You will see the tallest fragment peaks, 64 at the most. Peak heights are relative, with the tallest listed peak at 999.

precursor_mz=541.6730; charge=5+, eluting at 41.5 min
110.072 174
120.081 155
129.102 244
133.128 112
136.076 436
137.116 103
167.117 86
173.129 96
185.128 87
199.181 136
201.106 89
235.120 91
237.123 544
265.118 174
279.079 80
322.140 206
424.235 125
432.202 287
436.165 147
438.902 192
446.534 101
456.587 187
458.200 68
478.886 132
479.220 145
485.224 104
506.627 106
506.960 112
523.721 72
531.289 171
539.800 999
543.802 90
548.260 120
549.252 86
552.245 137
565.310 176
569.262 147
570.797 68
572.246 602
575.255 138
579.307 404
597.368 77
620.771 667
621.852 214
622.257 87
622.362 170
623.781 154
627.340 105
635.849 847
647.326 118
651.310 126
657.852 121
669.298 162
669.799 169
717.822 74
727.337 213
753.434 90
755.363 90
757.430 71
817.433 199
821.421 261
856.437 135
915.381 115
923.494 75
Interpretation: KTVTIENHPHLPPPPMC(cam)SVHPC(cam)R
How sure: firm
Mods: carbamidomethylation on C17 and carbamidomethylation on C22 | Chemical formula: C117H186N36O32S3 | Monoisotopic mass: 2703.3196 Da | Precursor error: +3.3 ppm | From protein: Ubiquitin-like-conjugating enzyme ATG3 (ATG3, Q9NT62) | Residues: 243-265 | Observed mass: 2703.329 Da
Interpreted peaks: 110.072 -> imm(H), 424.235 -> b11+++, 432.202 -> y3, 446.534 -> y11+++, 456.587 -> b12+++, 458.200 -> y7++, 478.886 -> y12+++, 479.220 -> y12+++ isotope, 523.721 -> y8++, 569.262 -> y4, 570.797 -> b10-NH3++, 572.246 -> y9++, 579.307 -> b10++, 620.771 -> y10++, 627.340 -> b11-NH3++, 635.849 -> b11++, 669.298 -> y11++, 669.799 -> y11++ isotope, 717.822 -> y12++, 755.363 -> y6, 923.494 -> b8

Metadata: Biological source: Homo sapiens. The sample: extract: whole proteome; method: triplex SILAC (light/medium/heavy), basic reversed-phase fractionation, Q Exactive; silac mix: light DMSO, medium lenalidomide 1 uM, heavy lenalidomide 10 uM; fraction: 10. The protease here was trypsin. Tandem mass spectra were obtained by HCD.